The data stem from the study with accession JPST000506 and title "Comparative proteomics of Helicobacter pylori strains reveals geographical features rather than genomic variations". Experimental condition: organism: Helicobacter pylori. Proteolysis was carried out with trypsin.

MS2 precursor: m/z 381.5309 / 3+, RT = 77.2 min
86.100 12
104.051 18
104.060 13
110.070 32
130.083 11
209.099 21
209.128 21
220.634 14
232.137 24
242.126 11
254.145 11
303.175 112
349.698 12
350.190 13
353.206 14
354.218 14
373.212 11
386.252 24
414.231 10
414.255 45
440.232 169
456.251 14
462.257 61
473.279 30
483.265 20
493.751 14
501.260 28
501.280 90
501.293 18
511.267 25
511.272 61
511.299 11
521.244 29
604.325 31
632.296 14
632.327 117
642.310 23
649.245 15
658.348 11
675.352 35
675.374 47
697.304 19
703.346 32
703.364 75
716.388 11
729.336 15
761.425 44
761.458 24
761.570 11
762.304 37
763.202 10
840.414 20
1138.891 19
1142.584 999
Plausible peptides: {"RGSLSMAHAGR": "about even", "RGSISMAHAGR": "about even"}
Mass alone cannot separate the I and L versions.
Ions assigned, assuming the first: imm. M (104.051); imm. H (110.070); y2 (232.137); y3 (303.175); y4 (440.232); a5 (473.279); b5-H2O (483.265); y10²⁺ (493.751); b5 (501.280); y5 (511.272); a6 (604.325); b6 (632.327); y6 (642.310); b7 (703.364); y7 (729.336); b8 (840.414); prec (1142.584)